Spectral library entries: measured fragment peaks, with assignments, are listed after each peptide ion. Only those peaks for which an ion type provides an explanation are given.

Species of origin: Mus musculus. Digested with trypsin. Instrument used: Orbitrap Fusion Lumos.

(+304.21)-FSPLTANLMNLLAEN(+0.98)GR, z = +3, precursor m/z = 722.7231
120.081 / 30 = imm. F; 145.097 / 4 = int TA-CO; 158.092 / 12 = y_1-NH3; 173.092 / 9 = int TA; 175.119 / 27 = y_1; 183.149 / 4 = int PL-CO; 186.087 / 6 = int AN; 197.128 / 4 = int LT-H2O; 200.139 / 10 = int NL-CO; 211.144 / 3 = int PL
215.114 / 5 = y_2-NH3; 215.139 / 3 = int LT; 228.134 / 6 = int NL; 232.140 / 99 = y_2; 246.090 / 7 = int MN; 287.135 / 11 = int TAN; 305.214 / 11 = intact tag; 329.157 / 7 = y_3-H2O; 330.141 / 8 = y_3-NH3; 347.167 / 33 = y_3
359.175 / 11 = int NLM; 424.288 / 7 = a_1; 452.283 / 24 = b_1; 459.184 / 3 = y_4-NH3; 476.210 / 12 = y_4; 511.319 / 5 = a_2; 521.304 / 34 = b_2-H2O; 539.315 / 100 = b_2; 547.247 / 31 = y_5; 608.373 / 18 = a_3
618.357 / 14 = b_3-H2O; 636.368 / 17 = b_3; 660.331 / 36 = y_6; 749.452 / 75 = b_4; 773.415 / 13 = y_7; 832.489 / 77 = b_5-H2O; 850.499 / 49 = b_5; 870.432 / 7 = y_8-NH3; 887.458 / 37 = y_8; 903.525 / 30 = b_6-H2O
921.536 / 21 = b_6; 1001.471 / 5 = y_9-NH3; 1007.584 / 3 = a_7; 1017.566 / 7 = b_7-H2O; 1018.497 / 39 = y_9; 1035.578 / 34 = b_7; 1131.581 / 9 = y_10; 1148.663 / 30 = b_8; 1245.622 / 10 = y_11; 1316.663 / 3 = y_12
1506.830 / 4 = b_11
Chance of being right: 99%

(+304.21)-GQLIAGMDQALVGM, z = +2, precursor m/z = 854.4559
150.058 / 3 = y_1; 189.069 / 6 = y_2-H2O; 207.080 / 4 = y_2; 304.096 / 10 = int GMD; 305.214 / 17 = intact tag; 315.130 / 11 = int DQA; 362.237 / 6 = b_1; 375.133 / 23 = int MDQ; 432.154 / 6 = int GMDQ; 462.299 / 4 = a_2
490.294 / 38 = b_2; 575.383 / 12 = a_3; 603.378 / 100 = b_3; 688.466 / 10 = a_4; 716.462 / 83 = b_4; 759.504 / 4 = a_5; 787.499 / 54 = b_5; 844.520 / 68 = b_6; 975.560 / 11 = b_7; 1090.586 / 22 = b_8
1218.644 / 7 = b_9; 1289.684 / 4 = b_10
Chance of being right: 99%

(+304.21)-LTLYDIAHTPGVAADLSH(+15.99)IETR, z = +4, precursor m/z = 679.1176
110.071 / 96 = imm. H; 136.076 / 59 = imm. Y; 155.081 / 25 = int PG; 158.092 / 16 = y_1-NH3; 175.119 / 40 = y_1; 197.128 / 7 = int TL-H2O; 199.108 / 7 = int TP; 201.123 / 15 = int LS; 209.103 / 9 = int AH; 215.139 / 6 = int TL
229.118 / 6 = int DI; 239.114 / 13 = int HT; 254.150 / 18 = int PGV; 258.108 / 8 = int AAD; 259.140 / 10 = y_2-NH3; 276.167 / 56 = y_2; 305.215 / 60 = intact tag; 325.187 / 9 = int PGVA; 390.304 / 22 = a_1; 405.209 / 22 = y_3
418.299 / 58 = b_1; 501.336 / 12 = b_2-H2O; 511.251 / 17 = int PGVAAD; 518.293 / 36 = y_4; 519.346 / 31 = b_2; 614.419 / 7 = b_3-H2O; 632.430 / 34 = b_3; 653.336 / 35 = y_5-H2O; 671.347 / 9 = y_5; 740.368 / 7 = y_6-H2O
758.379 / 11 = y_6; 795.493 / 14 = b_4; 853.451 / 7 = y_7-H2O; 871.460 / 10 = y_7; 910.519 / 100 = b_5; 1023.603 / 33 = b_6; 1094.640 / 57 = b_7; 1128.566 / 7 = y_10; 1231.701 / 19 = b_8; 1304.752 / 7 = a_9
1332.747 / 31 = b_9; 1468.812 / 9 = b_11-H2O; 1486.822 / 16 = b_11
Chance of being right: 90%

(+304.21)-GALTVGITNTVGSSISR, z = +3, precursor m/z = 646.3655
158.092 / 6 = y_1-NH3; 175.119 / 20 = y_1; 245.124 / 5 = y_2-NH3; 262.151 / 6 = y_2; 272.160 / 8 = int GIT; 305.214 / 28 = intact tag; 362.236 / 8 = b_1; 433.273 / 39 = b_2; 462.266 / 5 = y_4; 518.362 / 7 = a_3
546.357 / 50 = b_3; 549.299 / 8 = y_5; 606.320 / 51 = y_6; 629.394 / 50 = b_4-H2O; 688.364 / 3 = y_7-NH3; 705.389 / 46 = y_7; 718.478 / 4 = a_5; 728.463 / 11 = b_5-H2O; 746.473 / 15 = b_5; 785.482 / 3 = b_6-H2O
803.494 / 100 = b_6; 806.436 / 64 = y_8; 903.453 / 6 = y_9-NH3; 916.579 / 7 = b_7; 1004.500 / 8 = y_10-NH3; 1174.601 / 5 = y_12-NH3
Chance of being right: 90%